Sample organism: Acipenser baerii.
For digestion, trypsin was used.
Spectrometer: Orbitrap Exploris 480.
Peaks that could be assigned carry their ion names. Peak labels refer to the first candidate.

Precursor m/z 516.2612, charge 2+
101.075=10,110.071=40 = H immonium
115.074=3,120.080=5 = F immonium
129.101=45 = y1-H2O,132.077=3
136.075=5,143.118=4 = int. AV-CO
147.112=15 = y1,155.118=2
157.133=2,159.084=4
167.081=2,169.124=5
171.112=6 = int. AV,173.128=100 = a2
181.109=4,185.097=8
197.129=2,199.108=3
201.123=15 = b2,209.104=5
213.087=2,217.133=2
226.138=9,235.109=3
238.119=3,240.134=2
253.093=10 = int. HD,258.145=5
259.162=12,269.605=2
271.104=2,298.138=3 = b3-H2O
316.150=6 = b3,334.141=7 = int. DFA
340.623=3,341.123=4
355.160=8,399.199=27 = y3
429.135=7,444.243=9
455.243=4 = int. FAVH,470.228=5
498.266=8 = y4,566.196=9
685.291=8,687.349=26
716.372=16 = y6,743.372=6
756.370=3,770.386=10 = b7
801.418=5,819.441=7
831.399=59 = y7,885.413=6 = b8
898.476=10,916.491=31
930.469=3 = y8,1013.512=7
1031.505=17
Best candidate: TVDFAVHDK (confidence 0.99)
Formula: C46H70N12O15 | Theoretical neutral mass: 1030.5084 Da | Bonds covered: 7 of 8 | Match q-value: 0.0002 | Protein match: Zona pellucida sperm-binding protein 2-like (ZP4, A0AAD8G9N8) | Residues: 53-61 | Neutral mass: 1030.508 Da